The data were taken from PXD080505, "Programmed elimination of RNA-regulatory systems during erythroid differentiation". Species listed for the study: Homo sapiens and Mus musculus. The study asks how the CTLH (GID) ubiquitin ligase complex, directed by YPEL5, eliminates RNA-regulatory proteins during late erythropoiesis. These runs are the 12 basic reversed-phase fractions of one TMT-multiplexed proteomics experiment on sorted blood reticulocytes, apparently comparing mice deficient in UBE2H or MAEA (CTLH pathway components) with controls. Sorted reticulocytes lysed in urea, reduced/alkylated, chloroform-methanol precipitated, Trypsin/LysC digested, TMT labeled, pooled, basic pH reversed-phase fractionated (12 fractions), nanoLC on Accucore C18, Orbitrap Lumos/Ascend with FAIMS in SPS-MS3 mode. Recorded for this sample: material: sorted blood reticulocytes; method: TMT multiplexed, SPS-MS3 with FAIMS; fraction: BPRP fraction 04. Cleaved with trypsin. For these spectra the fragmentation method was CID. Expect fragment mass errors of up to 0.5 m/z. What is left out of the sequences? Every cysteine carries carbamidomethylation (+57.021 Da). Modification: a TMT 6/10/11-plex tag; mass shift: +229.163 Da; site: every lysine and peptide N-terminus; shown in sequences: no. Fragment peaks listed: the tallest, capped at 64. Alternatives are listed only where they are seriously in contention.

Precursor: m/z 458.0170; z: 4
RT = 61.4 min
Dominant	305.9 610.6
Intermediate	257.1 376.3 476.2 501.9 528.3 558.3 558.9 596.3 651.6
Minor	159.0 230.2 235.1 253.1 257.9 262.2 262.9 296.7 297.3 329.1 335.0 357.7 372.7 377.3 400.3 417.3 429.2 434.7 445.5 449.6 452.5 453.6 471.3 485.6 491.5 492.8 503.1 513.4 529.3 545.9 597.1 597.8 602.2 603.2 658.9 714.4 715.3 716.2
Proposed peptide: VAQWLIQEPHK, carrying a sodium ion in place of a proton (+21.982 Da) at an undetermined site
Estimated probability: 90%
From protein: Adenosine kinase (Adk, P55264)
Protein positions: 88-98
Peaks accounted for: 159.0 immonium W, 305.9 y3++, 376.3 y1, 377.3 y1 iso1, 400.3 b2, 445.5 y5++, 501.9 y6++, 513.4 y2, 528.3 b3, 529.3 b3 iso1, 558.3 y7++, 610.6 b8++ or y3, 651.6 y8++, 658.9 b9++, 714.4 b4, 715.3 b4 iso1